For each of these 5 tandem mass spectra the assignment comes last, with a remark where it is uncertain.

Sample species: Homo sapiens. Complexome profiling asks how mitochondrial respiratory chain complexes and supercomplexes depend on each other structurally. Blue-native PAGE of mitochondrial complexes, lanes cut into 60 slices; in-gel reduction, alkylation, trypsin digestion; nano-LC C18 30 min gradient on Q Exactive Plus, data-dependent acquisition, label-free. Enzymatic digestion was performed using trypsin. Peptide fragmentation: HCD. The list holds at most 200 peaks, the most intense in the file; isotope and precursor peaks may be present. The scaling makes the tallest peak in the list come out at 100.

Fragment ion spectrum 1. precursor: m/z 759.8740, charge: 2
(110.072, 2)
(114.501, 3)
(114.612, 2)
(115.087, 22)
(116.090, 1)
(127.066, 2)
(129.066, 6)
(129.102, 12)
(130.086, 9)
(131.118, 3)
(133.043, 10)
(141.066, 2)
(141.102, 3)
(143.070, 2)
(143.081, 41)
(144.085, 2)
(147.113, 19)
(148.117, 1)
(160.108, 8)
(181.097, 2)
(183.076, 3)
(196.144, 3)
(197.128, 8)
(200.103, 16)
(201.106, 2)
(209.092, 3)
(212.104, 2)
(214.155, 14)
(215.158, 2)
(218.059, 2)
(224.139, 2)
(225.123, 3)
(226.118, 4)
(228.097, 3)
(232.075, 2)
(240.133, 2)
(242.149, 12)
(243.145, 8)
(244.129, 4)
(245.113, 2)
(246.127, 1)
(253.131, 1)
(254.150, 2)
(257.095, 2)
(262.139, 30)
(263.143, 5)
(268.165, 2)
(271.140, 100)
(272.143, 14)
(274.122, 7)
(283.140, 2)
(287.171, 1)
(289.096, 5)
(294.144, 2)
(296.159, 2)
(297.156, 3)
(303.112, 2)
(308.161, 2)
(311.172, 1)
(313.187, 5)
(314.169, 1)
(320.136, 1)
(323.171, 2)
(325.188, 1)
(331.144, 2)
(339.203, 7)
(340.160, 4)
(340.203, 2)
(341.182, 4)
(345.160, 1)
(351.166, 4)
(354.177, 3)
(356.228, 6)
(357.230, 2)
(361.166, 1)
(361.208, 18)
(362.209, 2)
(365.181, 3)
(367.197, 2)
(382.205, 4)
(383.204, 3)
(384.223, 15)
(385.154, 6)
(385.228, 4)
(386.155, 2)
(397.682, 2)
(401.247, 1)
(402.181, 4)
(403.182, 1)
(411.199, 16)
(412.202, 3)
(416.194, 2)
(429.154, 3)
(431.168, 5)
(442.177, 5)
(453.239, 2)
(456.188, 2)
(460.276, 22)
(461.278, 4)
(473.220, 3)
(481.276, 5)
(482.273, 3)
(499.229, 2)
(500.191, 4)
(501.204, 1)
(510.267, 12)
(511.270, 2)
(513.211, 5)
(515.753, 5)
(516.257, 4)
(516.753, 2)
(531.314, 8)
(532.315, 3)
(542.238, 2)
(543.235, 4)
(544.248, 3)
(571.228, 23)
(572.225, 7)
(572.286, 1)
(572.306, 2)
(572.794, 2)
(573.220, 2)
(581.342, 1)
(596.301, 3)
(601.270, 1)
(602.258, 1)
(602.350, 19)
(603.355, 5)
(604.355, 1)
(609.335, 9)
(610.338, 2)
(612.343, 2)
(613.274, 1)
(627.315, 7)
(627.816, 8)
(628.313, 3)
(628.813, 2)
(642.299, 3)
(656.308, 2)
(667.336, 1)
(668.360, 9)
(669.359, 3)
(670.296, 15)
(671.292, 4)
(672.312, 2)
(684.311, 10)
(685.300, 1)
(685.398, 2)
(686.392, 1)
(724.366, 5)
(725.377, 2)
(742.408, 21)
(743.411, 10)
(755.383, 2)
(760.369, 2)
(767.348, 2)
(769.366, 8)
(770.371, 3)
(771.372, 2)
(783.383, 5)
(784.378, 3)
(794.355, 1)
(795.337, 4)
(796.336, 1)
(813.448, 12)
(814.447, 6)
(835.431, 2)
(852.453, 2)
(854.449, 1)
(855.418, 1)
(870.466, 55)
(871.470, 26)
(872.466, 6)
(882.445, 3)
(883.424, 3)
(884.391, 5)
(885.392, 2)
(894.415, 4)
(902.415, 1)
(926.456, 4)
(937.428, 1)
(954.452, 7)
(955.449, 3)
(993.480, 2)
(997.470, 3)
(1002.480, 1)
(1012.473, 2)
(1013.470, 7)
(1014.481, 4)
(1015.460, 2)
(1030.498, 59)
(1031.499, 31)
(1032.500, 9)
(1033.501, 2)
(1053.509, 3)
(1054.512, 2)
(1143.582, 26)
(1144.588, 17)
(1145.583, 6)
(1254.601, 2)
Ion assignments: -
Candidates, best first: unknown
Measured neutral mass: 1517.733 Da

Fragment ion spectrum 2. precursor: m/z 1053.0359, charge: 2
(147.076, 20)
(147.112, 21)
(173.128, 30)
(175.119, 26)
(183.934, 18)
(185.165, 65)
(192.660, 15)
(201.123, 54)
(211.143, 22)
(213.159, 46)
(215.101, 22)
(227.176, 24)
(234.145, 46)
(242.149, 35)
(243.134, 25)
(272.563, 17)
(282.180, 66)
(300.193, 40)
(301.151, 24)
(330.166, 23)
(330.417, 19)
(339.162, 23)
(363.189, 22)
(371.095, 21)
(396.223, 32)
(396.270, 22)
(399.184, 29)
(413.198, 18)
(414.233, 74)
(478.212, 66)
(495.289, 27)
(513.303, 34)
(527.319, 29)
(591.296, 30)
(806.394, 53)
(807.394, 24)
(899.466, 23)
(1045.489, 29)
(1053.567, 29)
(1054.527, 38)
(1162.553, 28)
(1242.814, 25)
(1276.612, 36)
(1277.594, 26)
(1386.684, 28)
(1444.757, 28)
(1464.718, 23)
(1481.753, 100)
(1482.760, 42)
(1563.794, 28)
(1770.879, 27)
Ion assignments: 147.112 is y1; 185.165 is a2; 213.159 is b2; 234.145 is y2; 282.180 is b3-H2O; 300.193 is b3; 301.151 is SVN internal; 330.166 is SLE internal; 363.189 is y3; 478.212 is y4; 591.296 is y5; 806.394 is y7; 807.394 is y7 iso1; 1162.553 is y10; 1276.612 is y11; 1386.684 is b13
Candidates, best first:
1. VLSLETSVNELNSQLN[+0.9840]ESK (99%)
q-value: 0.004 | Measured neutral mass: 2104.057 Da

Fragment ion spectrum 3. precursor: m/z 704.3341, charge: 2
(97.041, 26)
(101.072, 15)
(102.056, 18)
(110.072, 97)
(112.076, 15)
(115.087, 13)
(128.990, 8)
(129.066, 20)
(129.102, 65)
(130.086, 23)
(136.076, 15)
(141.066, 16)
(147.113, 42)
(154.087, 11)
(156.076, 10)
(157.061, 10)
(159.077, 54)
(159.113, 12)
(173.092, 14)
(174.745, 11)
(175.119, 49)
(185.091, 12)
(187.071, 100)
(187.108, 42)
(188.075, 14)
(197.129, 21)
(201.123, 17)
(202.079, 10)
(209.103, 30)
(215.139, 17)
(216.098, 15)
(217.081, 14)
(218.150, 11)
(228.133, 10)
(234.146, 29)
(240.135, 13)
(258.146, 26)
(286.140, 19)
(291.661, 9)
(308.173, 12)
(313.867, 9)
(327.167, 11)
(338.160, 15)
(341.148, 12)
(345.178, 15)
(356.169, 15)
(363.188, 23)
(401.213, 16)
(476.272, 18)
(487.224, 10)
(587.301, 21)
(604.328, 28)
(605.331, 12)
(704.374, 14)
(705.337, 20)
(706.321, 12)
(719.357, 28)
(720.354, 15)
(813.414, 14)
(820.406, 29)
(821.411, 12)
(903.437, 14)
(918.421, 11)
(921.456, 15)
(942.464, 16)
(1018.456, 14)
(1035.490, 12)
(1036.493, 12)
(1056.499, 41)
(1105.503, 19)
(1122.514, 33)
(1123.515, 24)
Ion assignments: 101.072 is imm(Q); 102.056 is imm(E); 129.102 is y1-H2O; 130.086 is y1-NH3; 147.113 is y1; 159.077 is a2; 159.113 is VS-CO internal; 187.071 is b2; 187.108 is VS internal; 188.075 is b2 iso1; 216.098 is NT internal; 217.081 is TN[+0.9840] internal; 234.146 is y2; 258.146 is a3; 286.140 is b3; 345.178 is y3-H2O; 363.188 is y3; 476.272 is y4; 587.301 is y5-NH3; 604.328 is y5; 605.331 is y5 iso1; 719.357 is y6; 720.354 is y6 iso1; 820.406 is y7; 821.411 is y7 iso1; 903.437 is y8-H2O; 921.456 is y8; 1035.490 is y9; 1036.493 is y9 iso1; 1105.503 is y10-NH3
Candidates, best first:
1. DAVSNTTN[+0.9840]QLESK (98%)
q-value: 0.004 | Measured neutral mass: 1406.654 Da

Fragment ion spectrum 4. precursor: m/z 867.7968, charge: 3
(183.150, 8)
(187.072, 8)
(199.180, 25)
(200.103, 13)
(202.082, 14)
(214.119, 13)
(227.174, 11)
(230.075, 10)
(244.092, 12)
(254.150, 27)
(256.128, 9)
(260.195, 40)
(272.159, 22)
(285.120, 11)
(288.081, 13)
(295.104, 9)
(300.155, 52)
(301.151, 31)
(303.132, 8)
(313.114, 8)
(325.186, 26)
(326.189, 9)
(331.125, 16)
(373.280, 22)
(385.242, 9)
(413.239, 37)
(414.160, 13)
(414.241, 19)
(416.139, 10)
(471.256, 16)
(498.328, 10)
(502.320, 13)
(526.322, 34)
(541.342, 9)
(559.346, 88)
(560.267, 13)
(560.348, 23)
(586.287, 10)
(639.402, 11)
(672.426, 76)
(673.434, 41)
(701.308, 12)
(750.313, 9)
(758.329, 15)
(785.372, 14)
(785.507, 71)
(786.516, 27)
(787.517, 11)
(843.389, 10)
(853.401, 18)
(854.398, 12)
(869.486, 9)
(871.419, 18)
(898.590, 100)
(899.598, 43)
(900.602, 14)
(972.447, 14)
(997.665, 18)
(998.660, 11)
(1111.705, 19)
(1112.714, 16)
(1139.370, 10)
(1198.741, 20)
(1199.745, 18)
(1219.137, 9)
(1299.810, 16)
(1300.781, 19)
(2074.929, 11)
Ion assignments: 187.072 is GE internal; 199.180 is LI-CO internal; 200.103 is AQ internal; 202.082 is SN internal; 214.119 is NV internal; 227.174 is LI internal; 230.075 is GDG internal; 244.092 is QD internal; 254.150 is b3-H2O; 260.195 is y2; 272.159 is b3; 285.120 is TSN-H2O internal; 288.081 is DD[+57.0215] internal; 300.155 is IGE internal; 301.151 is TAQ internal; 303.132 is TSN internal; 325.186 is b4-H2O; 326.189 is b4-H2O iso1; 331.125 is TGDG internal; 373.280 is y3; 413.239 is IIGE internal; 414.241 is IIGE internal iso1; 416.139 is QDD[+57.0215] internal; 471.256 is b5; 502.320 is y4; 541.342 is y5-H2O; 559.346 is y5; 560.348 is y5 iso1; 586.287 is b6; 672.426 is y6; 673.434 is y6 iso1; 758.329 is b7; 785.507 is y7; 786.516 is y7 iso1; 787.517 is y7 iso2; 853.401 is b8-H2O; 854.398 is b8-H2O iso1; 871.419 is b8; 898.590 is y8; 899.598 is y8 iso1; 900.602 is y8 iso2; 972.447 is b9; 997.665 is y9; 998.660 is y9 iso1; 1111.705 is y10; 1112.714 is y10 iso1; 1198.741 is y11; 1199.745 is y11 iso1; 1299.810 is y12
Candidates, best first:
1. VATAQDD[+57.0215]ITGDGTTSNVLIIGELLK (60%)
2. VATAQD[+57.0215]DITGDGTTSNVLIIGELLK (10%)
Measured neutral mass: 2600.369 Da

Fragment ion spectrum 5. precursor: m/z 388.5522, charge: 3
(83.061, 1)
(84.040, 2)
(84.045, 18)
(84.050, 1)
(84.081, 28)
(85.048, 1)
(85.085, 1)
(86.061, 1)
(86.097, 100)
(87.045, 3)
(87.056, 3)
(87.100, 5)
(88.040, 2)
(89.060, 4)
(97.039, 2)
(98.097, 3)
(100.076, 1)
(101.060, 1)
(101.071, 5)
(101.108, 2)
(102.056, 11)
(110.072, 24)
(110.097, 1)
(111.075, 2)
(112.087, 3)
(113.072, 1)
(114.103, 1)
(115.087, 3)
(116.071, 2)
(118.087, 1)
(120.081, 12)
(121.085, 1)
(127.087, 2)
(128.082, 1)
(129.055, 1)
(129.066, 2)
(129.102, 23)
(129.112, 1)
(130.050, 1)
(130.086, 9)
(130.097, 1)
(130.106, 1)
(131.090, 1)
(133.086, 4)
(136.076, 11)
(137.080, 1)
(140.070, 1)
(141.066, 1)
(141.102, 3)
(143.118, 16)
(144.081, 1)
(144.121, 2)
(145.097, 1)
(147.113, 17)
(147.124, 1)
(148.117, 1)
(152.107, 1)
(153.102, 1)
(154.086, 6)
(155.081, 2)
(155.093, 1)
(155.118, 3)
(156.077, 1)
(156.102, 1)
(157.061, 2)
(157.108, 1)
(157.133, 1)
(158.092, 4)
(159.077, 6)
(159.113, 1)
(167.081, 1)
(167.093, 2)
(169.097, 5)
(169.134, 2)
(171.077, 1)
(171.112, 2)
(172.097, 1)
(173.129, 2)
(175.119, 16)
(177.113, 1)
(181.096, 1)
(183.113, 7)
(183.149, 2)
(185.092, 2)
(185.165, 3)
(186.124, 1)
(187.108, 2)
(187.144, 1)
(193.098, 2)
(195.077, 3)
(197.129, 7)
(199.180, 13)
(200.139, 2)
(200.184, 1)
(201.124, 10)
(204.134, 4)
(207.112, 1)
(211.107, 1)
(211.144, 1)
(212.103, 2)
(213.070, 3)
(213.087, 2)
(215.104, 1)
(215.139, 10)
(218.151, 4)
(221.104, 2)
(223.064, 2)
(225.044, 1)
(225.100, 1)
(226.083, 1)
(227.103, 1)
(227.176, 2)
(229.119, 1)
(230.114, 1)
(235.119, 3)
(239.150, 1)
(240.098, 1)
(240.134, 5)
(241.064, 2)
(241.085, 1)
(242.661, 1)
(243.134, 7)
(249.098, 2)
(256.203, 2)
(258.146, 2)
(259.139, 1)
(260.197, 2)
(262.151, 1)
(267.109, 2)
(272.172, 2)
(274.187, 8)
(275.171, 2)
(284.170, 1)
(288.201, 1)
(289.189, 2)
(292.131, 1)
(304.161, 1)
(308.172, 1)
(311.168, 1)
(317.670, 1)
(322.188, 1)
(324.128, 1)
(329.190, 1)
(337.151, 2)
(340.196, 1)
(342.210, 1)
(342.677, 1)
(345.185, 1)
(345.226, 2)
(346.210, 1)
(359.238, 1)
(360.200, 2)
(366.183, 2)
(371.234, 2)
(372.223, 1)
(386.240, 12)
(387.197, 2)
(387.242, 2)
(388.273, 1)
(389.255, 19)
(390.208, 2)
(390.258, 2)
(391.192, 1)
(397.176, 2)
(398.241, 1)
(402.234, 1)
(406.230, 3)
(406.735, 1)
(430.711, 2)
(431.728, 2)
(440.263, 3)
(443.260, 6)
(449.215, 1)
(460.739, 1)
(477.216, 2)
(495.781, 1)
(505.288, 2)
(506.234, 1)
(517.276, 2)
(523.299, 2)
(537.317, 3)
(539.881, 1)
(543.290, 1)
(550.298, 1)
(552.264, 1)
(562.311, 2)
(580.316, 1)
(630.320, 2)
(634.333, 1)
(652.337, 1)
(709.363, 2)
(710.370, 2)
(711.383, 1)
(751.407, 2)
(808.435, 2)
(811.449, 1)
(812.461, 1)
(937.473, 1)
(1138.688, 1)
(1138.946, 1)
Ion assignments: 84.045 is imm(E-H2O); 84.081 is imm(K-NH3); 85.048 is imm(E-H2O) iso1; 85.085 is imm(K-NH3) iso1; 86.097 is imm(L/I); 87.100 is imm(L/I) iso1; 101.108 is imm(K); 102.056 is imm(E); 110.072 is imm(H); 111.075 is imm(H) iso1; 129.102 is y1-H2O; 130.086 is y1-NH3; 131.090 is y1-NH3 iso1; 145.097 is y3 2+; 147.113 is y1; 148.117 is y1 iso1; 199.180 is a2; 200.139 is y2-H2O; 200.184 is a2 iso1; 201.124 is y2-NH3; 218.151 is y2; 227.176 is b2; 240.134 is PAA internal; 262.151 is y5 2+; 289.189 is y3; 386.240 is y4; 387.242 is y4 iso1; 523.299 is y5; 709.363 is y6; 710.370 is y6 iso1; 808.435 is y7; 937.473 is y8
Candidates, best first:
1. LLEVE[+57.0215]HPAAK (40%)
2. [+57.0215]-LLEVEHPAAK (20%)
3. LLEVEH[+57.0215]PAAK (5%)
Measured neutral mass: 1162.635 Da